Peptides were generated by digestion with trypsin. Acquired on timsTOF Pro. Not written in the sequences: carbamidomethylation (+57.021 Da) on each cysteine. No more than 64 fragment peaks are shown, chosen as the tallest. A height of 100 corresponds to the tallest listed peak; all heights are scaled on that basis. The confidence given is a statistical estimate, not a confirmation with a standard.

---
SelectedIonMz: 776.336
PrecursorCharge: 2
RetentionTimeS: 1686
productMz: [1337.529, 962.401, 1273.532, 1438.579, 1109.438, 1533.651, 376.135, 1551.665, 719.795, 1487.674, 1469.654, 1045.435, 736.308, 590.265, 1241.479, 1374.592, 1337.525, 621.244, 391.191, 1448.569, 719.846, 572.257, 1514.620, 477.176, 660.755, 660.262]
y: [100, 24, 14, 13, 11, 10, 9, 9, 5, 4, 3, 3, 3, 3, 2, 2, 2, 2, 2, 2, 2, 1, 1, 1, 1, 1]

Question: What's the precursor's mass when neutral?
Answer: 1550.657 Da, found by subtracting 1.00728 from the m/z and multiplying the difference by 2.

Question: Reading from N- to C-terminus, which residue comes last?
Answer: Arginine, symbol R.

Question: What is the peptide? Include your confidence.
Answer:
  ITPMM[Oxidation]PETEDSER	0.98

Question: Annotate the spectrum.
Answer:
mz,ion
376.135,internal PMM[Oxidation]
391.191,y3
572.257,b5-H2O
590.265,b5
660.262,y11-H2O^2+
660.755,y11-NH3^2+
719.795,y12^2+
736.308,y6
962.401,y8
1045.435,y9-CH4SO
1109.438,y9
1273.532,y11-CH4SO
1337.529,y11
1438.579,y12
1551.665,prec

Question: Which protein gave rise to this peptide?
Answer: Vitellogenin 3, phosvitinless (vtg3, A0A6P6KWK8, Carassius auratus), residues 925 to 937.